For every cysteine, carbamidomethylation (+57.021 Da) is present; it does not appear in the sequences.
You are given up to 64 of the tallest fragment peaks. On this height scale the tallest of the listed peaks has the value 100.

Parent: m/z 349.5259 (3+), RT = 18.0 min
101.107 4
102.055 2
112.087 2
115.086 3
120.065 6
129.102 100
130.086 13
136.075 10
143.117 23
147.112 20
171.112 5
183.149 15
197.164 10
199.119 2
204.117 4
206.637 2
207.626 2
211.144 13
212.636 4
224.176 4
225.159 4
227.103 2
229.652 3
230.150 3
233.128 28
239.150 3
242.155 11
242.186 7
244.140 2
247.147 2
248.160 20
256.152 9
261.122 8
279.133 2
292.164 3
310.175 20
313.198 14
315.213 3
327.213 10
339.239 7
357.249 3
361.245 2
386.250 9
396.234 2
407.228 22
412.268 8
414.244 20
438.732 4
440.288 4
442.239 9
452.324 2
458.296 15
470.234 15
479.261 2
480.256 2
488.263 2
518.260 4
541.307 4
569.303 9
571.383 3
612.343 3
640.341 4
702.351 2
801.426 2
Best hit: AVRSPEPYK (confidence 99%)
Modifications: none; Elemental formula: C47H75N13O14; Monoisotopic mass: 1045.5556 Da; Mass error: +0.2 ppm; Matched intensity: 57%; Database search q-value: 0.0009; Protein match: Large ribosomal subunit protein uL6 (rplF, P46898); Protein's organism: Bacillus subtilis; Measured neutral mass: 1045.556 Da; Residues whose order the peaks leave open: none
Labelled peaks:
m/z 101.107: Imm-K
m/z 102.055: Imm-E
m/z 112.087: Imm-R-NH3
m/z 129.102: y1-H2O
m/z 130.086: y1-NH3
m/z 136.075: Imm-Y
m/z 143.117: a2
m/z 147.112: y1
m/z 171.112: b2
m/z 204.117: y3++
m/z 207.626: b4++
m/z 247.147: b5-H2O++
m/z 256.152: b5++
m/z 292.164: y2-H2O
m/z 310.175: y2
m/z 327.213: b3
m/z 386.250: a4
m/z 396.234: b4-H2O
m/z 407.228: y3
m/z 414.244: b4
m/z 438.732: y7++
m/z 470.234: internal-RSPE
m/z 479.261: y8-H2O++
m/z 488.263: y8++
m/z 518.260: y4-H2O
m/z 612.343: a6
m/z 640.341: b6

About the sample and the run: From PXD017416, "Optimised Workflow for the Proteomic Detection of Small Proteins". Species: Bacillus subtilis subsp. subtilis str. 168. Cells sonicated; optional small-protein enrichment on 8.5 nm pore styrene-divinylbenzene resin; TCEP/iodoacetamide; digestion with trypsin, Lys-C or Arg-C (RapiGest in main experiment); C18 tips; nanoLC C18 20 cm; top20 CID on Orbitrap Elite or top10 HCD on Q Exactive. Experimental condition: strain: 168 trp+; material: cells (intracellular proteins); extract: Lys-C digest; method: Q Exactive, HCD. The digestion used trypsin. Fragmented using HCD.